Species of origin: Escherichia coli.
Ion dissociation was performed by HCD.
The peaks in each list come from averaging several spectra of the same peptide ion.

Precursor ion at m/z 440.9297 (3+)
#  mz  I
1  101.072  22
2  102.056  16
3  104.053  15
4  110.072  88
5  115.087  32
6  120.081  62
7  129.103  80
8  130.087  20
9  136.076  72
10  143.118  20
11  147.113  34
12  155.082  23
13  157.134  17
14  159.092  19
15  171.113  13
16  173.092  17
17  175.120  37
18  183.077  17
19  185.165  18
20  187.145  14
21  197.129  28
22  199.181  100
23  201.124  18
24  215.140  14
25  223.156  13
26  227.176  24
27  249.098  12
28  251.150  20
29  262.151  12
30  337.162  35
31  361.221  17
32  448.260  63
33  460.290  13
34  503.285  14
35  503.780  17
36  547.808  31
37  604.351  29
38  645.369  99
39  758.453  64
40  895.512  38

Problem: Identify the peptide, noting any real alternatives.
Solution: LLAQHLGQVVSR (prob. 99%)

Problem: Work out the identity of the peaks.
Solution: 175.12 -> y1 +R, 262.15 -> y2 +S, 361.22 -> y3 +V, 460.29 -> y4 +V, 645.37 -> y6 +GQ, 758.45 -> y7 +L, 895.51 -> y8 +H, 448.26 -> y8++, 547.81 -> y10++ +AQ, 604.35 -> y11++ +L, 227.18 -> b2 +LL, 503.29 -> y9-H2O++, 503.78 -> y9-NH3++, 199.18 -> a2, 143.12 -> int. LG-CO, 171.11 -> int. LG, 223.16 -> int. HL-CO, 251.15 -> int. HL, 337.16 -> int. AQH, 101.07 -> imm Q, 110.07 -> imm H